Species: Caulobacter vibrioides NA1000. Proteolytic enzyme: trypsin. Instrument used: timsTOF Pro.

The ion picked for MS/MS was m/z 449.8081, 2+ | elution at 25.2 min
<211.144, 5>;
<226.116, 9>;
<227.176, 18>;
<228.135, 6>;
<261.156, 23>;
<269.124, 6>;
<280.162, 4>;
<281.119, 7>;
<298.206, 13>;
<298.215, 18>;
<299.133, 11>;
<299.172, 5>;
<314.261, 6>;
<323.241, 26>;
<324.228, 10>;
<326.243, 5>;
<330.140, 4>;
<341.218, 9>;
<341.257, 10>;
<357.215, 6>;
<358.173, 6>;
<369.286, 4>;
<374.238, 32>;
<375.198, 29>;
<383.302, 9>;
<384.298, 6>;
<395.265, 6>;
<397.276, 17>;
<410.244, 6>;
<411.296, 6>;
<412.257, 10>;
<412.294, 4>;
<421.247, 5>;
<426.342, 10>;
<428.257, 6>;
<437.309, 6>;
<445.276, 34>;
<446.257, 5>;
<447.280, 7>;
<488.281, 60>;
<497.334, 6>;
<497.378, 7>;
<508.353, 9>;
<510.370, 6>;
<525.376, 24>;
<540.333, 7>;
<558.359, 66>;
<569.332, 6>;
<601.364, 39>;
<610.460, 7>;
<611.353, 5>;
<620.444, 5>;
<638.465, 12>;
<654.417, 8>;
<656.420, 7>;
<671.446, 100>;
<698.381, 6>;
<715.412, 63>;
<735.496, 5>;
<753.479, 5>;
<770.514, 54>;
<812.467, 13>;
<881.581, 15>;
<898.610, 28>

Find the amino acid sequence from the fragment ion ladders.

The precursor at m/z 449.8081, charge 2+, has a neutral mass of 897.602 Da.

y-ion series, C-terminus onward, starting at 19.018 (water plus a proton):
y2 261.156: +242.138 = a gap that could be E + L/I, or K + N
y3 374.238: +113.082 = L/I
y4 445.276: +71.038 = A
y5 558.359: +113.083 = L/I
y6 671.446: +113.087 = L/I
y7 770.514: +99.068 = V
MH+ minus the last y ion: 128.09 = K

Starting from a proton (1.007), the b series reads from the N-terminus:
b 341.257: +340.250 = residues not identified by this step
b 525.376: +184.119 = a gap that could be A + L/I
b 638.465: +113.089 = L/I
Taking water and the last b ion from MH+ leaves 242.13 = a gap that could be E + L/I, or K + N

Partial sequence: KVLLAL[242.138 Da]. L = Leu or Ile.

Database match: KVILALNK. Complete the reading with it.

Gap 242.138 -> NK (242.138)
Total: 897.601 Da calculated, 897.602 Da from the precursor.

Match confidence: firm
Assigned peaks: y2+ 261.156; y3+ 374.238; y4+ 445.276; y5+ 558.359; y6+ 671.446; y7+ 770.514; b3+ 341.257; b5+ 525.376; b6+ 638.465; y3-NH3+ 357.215; y4-NH3+ 428.257; y6-NH3+ 654.417; y7-NH3+ 753.479; b2-NH3+ 211.144; b3-H2O+ 323.241; b3-NH3+ 324.228; b4-NH3+ 437.309; b5-NH3+ 508.353; b6-H2O+ 620.444; a5+ 497.378; precursor+ 898.610; int. IL 227.176; int. LN 228.135; int. ILA 298.215; int. ALN 299.172; int. VIL 326.243; int. ILAL 411.296; int. LALN 412.257